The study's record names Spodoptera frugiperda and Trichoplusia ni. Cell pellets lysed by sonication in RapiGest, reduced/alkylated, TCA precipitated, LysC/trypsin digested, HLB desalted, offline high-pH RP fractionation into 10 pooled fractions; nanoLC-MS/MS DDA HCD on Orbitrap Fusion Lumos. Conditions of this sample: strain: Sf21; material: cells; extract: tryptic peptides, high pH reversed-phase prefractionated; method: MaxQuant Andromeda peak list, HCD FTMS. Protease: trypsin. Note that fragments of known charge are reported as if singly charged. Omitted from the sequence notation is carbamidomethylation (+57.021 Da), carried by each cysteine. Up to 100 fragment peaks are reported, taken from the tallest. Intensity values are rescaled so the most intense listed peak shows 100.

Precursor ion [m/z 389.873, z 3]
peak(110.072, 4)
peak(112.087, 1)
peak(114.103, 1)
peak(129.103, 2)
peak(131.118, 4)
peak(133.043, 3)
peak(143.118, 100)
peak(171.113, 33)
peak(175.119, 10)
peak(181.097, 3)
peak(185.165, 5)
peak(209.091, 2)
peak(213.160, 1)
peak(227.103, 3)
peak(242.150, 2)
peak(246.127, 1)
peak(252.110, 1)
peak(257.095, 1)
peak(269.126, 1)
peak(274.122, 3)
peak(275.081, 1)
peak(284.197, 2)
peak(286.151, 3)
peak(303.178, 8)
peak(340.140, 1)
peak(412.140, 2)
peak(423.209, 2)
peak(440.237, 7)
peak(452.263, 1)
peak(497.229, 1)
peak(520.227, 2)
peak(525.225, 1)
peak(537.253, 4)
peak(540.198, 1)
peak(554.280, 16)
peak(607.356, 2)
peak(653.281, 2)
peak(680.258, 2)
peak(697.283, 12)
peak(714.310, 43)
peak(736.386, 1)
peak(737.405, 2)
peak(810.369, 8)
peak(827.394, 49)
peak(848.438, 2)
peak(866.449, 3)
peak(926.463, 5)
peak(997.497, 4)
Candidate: AVAVLCNHQR, probability 0.99
PTMs: only the fixed ones; Chemical formula: C48H82N18O14S; Matched intensity: 90%; Precursor neutral mass: 1166.597 Da
Peaks accounted for: 110.072 = imm. H | 112.087 = imm. R-NH3 | 133.043 = imm. C(cam) | 143.118 = a2 | 171.113 = b2 | 175.119 = y1 | 185.165 = int VL-CO | 213.160 = int VL | 242.150 = b3 | 246.127 = int LC-CO | 252.110 = int NH | 274.122 = int LC | 275.081 = int CN | 284.197 = int AVL | 286.151 = y2-NH3 | 303.178 = y2 | 412.140 = int CNH | 423.209 = y3-NH3 | 440.237 = y3 | 525.225 = int LCNH | 537.253 = y4-NH3 | 540.198 = int CNHQ | 554.280 = y4 | 697.283 = y5-NH3 | 714.310 = y5 | 810.369 = y6-NH3 | 827.394 = y6 | 926.463 = y7 | 997.497 = y8